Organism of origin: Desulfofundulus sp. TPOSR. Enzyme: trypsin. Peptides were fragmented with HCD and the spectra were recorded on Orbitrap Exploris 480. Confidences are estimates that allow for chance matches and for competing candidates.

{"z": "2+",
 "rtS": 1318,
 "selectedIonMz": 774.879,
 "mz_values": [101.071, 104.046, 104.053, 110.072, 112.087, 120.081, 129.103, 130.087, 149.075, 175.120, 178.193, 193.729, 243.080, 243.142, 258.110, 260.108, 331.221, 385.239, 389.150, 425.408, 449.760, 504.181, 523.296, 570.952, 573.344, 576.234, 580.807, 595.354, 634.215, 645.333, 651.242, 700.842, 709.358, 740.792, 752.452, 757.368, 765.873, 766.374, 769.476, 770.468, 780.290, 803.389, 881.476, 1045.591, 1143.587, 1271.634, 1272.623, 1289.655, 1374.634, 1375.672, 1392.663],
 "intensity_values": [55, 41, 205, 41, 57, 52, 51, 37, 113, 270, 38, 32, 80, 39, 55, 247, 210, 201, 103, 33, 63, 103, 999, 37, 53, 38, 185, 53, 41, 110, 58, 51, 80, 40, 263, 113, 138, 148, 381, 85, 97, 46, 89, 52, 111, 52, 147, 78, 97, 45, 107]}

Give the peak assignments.
y1 = 175.12; y2 = 331.22; y4 = 573.34; y6 = 769.48; y6++ = 385.24; y7++ = 449.76; y8 = 1045.59; y8++ = 523.30; y9++ = 580.81; y10 = 1289.66; y10++ = 645.33; y11++ = 709.36; b2 = 260.11; b3 = 389.15; b4 = 504.18; b5 = 651.24; b6 = 780.29; b11 = 1374.63; y6-NH3 = 752.45; y7-NH3 = 881.48; y9-NH3 = 1143.59; y10-H2O = 1271.63; y10-NH3 = 1272.62; y11-NH3++ = 700.84; b2-NH3 = 243.08; b5-NH3 = 634.22; precursor-H2O++ = 765.87; precursor-NH3++ = 766.37; QE internal = 258.11; PVLER internal = 595.35; Q immonium = 101.07; M immonium = 104.05; R-NH3 immonium = 112.09; F immonium = 120.08

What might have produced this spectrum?
MQEDFEPVLERR
Assignment confidence: 99%

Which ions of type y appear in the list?
y1, y2, y4, y6, y7, y8, y9, y10 and y11.

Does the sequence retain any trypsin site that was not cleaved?
Cleavage was missed after R11, for a total of 1.

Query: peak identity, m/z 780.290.
m/z 780.290 is labelled b6, which refers to the first 6 residues (MQEDFE), charge 1+.

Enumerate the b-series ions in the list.
b2, b3, b4, b5, b6 and b11.